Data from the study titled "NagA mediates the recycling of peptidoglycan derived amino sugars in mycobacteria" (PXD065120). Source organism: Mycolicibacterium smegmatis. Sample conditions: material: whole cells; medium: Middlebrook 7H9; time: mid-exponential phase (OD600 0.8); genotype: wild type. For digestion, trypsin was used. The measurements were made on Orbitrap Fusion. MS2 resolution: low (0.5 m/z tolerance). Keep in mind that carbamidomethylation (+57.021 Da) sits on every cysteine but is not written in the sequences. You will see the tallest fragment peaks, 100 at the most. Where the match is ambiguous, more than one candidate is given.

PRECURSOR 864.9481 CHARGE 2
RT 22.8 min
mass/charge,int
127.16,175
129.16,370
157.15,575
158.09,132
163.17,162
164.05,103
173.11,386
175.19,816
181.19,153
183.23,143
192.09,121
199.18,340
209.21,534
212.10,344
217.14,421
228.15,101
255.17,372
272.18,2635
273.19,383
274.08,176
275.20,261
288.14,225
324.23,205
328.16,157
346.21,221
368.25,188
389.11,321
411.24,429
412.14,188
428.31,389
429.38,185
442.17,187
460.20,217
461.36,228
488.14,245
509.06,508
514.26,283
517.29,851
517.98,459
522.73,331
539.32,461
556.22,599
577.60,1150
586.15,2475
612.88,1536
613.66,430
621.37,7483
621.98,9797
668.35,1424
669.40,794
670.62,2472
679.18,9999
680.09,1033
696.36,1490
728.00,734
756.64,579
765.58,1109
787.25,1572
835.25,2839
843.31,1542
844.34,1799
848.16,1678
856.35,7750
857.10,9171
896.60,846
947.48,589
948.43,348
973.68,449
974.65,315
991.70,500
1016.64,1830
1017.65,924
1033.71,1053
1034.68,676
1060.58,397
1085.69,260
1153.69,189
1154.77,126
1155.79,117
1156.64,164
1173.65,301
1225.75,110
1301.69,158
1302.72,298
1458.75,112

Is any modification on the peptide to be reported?
No modifications to list.

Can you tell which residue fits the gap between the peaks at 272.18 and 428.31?
Between the peaks lies a gap of 156.13, matching arginine (R), for which the residue mass is 156.10.

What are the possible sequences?
VTGDDAHHNLLQRPR (prob. 99%)

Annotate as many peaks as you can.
{"175.19": "y1", "272.18": "y2", "428.31": "y3", "896.60": "y7", "1033.71": "y8", "517.29": "y8++", "586.15": "y9++", "621.37": "y10++", "679.18": "y11++", "488.14": "b5", "696.36": "b7", "947.48": "b9", "1060.58": "b10", "1173.65": "b11", "1301.69": "b12", "157.15": "y1-H2O", "255.17": "y2-NH3", "411.24": "y3-NH3", "539.32": "y4-NH3", "1016.64": "y8-NH3", "1156.64": "b11-NH3", "173.11": "a2", "460.20": "a5", "668.35": "a7", "856.35": "p-H2O++", "948.43": "b9 isotope", "1017.65": "y8-NH3 isotope", "1034.68": "y8 isotope"}

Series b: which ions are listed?
b5, b7, b9, b10, b11 and b12.

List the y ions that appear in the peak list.
y1, y2, y3, y7, y8, y9, y10 and y11.

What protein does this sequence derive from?
Cytochrome bc1 complex cytochrome b subunit (MSMEG_4263, A0R052), residues 354 to 368.